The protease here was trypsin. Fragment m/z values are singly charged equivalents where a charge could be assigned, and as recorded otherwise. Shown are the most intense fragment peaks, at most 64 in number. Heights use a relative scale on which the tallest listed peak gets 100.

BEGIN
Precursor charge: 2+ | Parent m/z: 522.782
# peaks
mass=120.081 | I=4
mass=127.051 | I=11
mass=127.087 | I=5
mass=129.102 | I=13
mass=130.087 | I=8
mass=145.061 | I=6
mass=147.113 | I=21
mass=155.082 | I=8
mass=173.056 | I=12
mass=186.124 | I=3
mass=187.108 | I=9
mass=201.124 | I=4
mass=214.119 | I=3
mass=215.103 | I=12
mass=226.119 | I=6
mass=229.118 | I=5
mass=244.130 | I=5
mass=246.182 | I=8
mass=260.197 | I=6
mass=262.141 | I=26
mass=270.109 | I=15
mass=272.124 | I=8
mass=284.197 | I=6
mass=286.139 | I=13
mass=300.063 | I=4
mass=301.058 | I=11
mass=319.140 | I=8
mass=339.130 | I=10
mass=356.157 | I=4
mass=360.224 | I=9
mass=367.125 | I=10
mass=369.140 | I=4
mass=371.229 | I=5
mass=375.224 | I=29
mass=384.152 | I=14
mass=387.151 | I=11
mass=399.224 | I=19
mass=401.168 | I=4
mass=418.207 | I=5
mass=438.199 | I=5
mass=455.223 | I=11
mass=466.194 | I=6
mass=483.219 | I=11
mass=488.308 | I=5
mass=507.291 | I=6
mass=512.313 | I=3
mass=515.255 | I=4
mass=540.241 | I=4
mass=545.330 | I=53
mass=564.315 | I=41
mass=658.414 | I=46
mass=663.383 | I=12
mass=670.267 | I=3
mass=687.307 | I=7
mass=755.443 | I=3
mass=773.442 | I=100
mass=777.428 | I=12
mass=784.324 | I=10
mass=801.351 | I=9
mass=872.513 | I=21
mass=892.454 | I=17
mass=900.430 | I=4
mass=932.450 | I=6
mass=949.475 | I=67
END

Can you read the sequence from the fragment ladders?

The precursor m/z of 522.782 at charge 2+ translates to a neutral mass of 1043.549 Da.

y ions: C-terminus first, starting mass water plus a proton (19.018):
y1 147.113: +128.095 = K
y2 262.141: +115.028 = D
y3 375.224: +113.083 = L/I
y4 488.308: +113.084 = L/I
y5 545.330: +57.022 = G
y6 658.414: +113.084 = L/I
y7 773.442: +115.028 = D
y8 872.513: +99.071 = V
From the final y ion to the whole peptide (MH+): 172.04 = a mass that would fit D + G

Beginning at a proton (1.007), read the b ions from the N-terminus:
b2 173.056: +172.049 = a mass that would fit D + G
b3 272.124: +99.068 = V
b4 387.151: +115.027 = D

Sequence with mass gaps: [172.049 Da]VDLGLLDK. Each L may be isoleucine.

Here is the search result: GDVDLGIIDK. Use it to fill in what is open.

The gap of 172.049 is GD, calculated 172.048.
The whole peptide comes to 1043.550 Da, against 1043.549 measured.

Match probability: 99%
Assignments:
129.102	y1-18
130.087	y1-17
145.061	a2
147.113	y1
173.056	b2
187.108	internal DV-28
201.124	internal DL-28
215.103	internal DV
229.118	internal DL
244.130	a3
262.141	y2
272.124	b3
284.197	internal LGI
286.139	internal DLG
369.140	b4-18
375.224	y3
387.151	b4
399.224	internal DLGI
488.308	y4
545.330	y5
658.414	y6
773.442	y7
872.513	y8